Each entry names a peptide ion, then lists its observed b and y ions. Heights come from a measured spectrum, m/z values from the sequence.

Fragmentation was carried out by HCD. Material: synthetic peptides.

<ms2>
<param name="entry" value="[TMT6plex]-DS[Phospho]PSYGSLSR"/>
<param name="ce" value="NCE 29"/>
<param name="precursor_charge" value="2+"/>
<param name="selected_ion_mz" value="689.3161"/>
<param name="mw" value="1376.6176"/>
<mass_to_charge>175.119 262.151 345.197 375.235 462.267 512.195 519.289 682.352 769.384 859.344 866.437 1033.435</mass_to_charge>
<intensity>19 4 34 3 2 45 9 9 2 3 100 5</intensity>
<ion>"y1" "y2" "b1" "y3" "y4" "b2" "y5" "y6" "y7" "b5" "y8" "y9"</ion>
</ms2>

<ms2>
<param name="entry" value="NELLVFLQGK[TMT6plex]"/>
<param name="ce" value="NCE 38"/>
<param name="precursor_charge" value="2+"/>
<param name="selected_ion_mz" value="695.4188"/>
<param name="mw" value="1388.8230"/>
<mass_to_charge>244.093 357.177 376.276 433.297 470.261 561.356 569.329 674.440 716.398 821.508 920.577 1033.661 1146.745</mass_to_charge>
<intensity>78 100 24 69 22 53 5 43 1 57 25 7 1</intensity>
<ion>"b2" "b3" "y1" "y2" "b4" "y3" "b5" "y4" "b6" "y5" "y6" "y7" "y8"</ion>
</ms2>

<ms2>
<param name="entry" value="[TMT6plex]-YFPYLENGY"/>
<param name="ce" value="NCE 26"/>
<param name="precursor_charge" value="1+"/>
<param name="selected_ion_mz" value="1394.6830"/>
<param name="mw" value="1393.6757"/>
<mass_to_charge>393.234 540.302 595.272 637.355 800.418 855.388 913.502 1002.457 1042.545 1156.588 1213.609</mass_to_charge>
<intensity>30 100 6 10 54 55 64 47 79 50 27</intensity>
<ion>"b1" "b2" "y5" "b3" "b4" "y7" "b5" "y8" "b6" "b7" "b8"</ion>
</ms2>

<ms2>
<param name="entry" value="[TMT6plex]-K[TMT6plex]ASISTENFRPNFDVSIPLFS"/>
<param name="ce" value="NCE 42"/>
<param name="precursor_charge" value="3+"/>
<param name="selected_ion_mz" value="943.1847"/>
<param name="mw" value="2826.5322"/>
<mass_to_charge>106.050 253.118 294.218 329.736 366.202 373.252 429.794 463.255 473.310 523.834 587.428 588.355 645.377 658.465 718.911 796.962 858.581 902.510 945.613 976.044 1024.535 1033.557 1046.661 1083.091 1126.607 1175.704 1183.149 1289.747 1436.815</mass_to_charge>
<intensity>1 54 4 4 4 20 8 21 9 7 34 13 24 12 8 20 8 3 6 4 4 100 4 14 35 8 3 5 4</intensity>
<ion>"y1" "y2" "b1++" "b2++" "y3" "b3++" "b4++" "y4" "b5++" "b6++" "b1" "b7++" "b8++" "b2" "b9++" "b10++" "b4" "b12++" "b5" "b13++" "y9" "b14++" "b6" "b15++" "b16++" "b7" "b17++" "b8" "b9"</ion>
</ms2>

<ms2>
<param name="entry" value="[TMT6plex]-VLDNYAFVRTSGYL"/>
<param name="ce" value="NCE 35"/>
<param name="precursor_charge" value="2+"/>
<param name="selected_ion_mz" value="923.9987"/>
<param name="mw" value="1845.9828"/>
<mass_to_charge>295.165 329.239 442.323 557.350 654.369 671.393 696.367 776.920 834.456 858.451 905.493 942.504 1013.541 1052.561 1151.630 1176.605 1290.648 1405.675 1518.759</mass_to_charge>
<intensity>12 100 35 100 12 29 12 6 24 12 47 6 18 35 12 12 59 24 29</intensity>
<ion>"y2" "b1" "b2" "b3" "b9++" "b4" "y6" "b12++" "b5" "b13++" "b6" "y8" "y9" "b7" "b8" "y10" "y11" "y12" "y13"</ion>
</ms2>

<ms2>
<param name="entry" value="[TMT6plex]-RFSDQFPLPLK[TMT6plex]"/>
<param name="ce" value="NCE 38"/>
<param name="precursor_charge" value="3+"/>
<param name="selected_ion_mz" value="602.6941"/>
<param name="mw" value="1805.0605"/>
<mass_to_charge>293.710 368.203 376.276 386.271 432.232 489.360 505.766 554.293 586.413 610.835 699.497 735.399 796.549 863.457 1010.526 1220.662</mass_to_charge>
<intensity>18 56 32 1 31 17 36 41 100 15 10 12 13 11 11 3</intensity>
<ion>"y3++" "b4++" "y1" "b1" "b5++" "y2" "b6++" "b7++" "y3" "b8++" "y4" "b4" "y5" "b5" "b6" "b8"</ion>
</ms2>

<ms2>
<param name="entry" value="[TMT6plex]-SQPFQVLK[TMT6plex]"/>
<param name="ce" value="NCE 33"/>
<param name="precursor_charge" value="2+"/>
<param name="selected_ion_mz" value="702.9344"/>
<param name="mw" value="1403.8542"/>
<mass_to_charge>317.202 376.276 445.261 489.360 588.428 689.382 716.487 817.441 863.555 916.509 960.608 1029.593 1088.667</mass_to_charge>
<intensity>37 77 100 40 17 15 18 29 12 22 89 19 11</intensity>
<ion>"b1" "y1" "b2" "y2" "y3" "b4" "y4" "b5" "y5" "b6" "y6" "b7" "y7"</ion>
</ms2>

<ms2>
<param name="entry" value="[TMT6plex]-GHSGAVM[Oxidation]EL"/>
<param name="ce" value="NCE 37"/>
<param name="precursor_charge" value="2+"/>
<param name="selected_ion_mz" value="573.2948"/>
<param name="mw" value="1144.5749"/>
<mass_to_charge>132.102 261.145 284.656 287.192 320.174 369.708 408.180 424.251 443.226 507.747 511.283 568.304 639.341 738.410 885.445</mass_to_charge>
<intensity>4 2 33 2 100 65 11 13 40 9 7 16 64 32 4</intensity>
<ion>"y1" "y2" "b4++" "b1" "b5++" "b6++" "y3" "b2" "b7++" "b8++" "b3" "b4" "b5" "b6" "b7"</ion>
</ms2>

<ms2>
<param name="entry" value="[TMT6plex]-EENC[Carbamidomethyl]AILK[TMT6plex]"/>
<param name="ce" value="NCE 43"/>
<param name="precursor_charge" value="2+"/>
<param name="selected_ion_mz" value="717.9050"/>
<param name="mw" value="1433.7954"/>
<mass_to_charge>359.213 376.276 488.255 489.360 602.298 602.444 673.481 762.329 833.366 833.512 946.450 1059.534 1076.597</mass_to_charge>
<intensity>67 100 48 62 39 24 14 75 72 5 28 8 5</intensity>
<ion>"b1" "y1" "b2" "y2" "b3" "y3" "y4" "b4" "b5" "y5" "b6" "b7" "y7"</ion>
</ms2>